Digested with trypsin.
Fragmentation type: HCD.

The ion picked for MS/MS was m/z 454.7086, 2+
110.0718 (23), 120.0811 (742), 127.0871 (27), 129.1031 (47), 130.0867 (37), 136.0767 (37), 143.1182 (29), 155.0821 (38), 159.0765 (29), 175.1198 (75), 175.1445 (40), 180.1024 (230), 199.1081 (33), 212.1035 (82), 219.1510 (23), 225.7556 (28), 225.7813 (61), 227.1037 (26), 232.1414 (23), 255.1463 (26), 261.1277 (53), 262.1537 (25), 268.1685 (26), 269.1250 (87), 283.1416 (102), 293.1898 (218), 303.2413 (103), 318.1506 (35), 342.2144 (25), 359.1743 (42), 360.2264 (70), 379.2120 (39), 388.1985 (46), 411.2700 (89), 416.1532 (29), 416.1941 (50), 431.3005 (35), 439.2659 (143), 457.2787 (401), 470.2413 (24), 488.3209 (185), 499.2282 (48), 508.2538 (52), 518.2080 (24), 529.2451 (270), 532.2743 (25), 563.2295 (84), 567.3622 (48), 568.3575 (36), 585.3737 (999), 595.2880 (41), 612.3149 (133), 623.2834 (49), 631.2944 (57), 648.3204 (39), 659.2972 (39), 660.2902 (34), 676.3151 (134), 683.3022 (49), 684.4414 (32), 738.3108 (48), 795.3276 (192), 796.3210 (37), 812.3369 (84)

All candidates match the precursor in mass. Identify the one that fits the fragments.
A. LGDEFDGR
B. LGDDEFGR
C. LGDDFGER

B

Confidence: 0.99
Peak assignments: {"175.12": "y1", "232.14": "y2", "379.21": "y3", "508.25": "y4", "623.28": "y5", "738.31": "y6", "795.33": "y7", "143.12": "a2", "120.08": "F immonium"}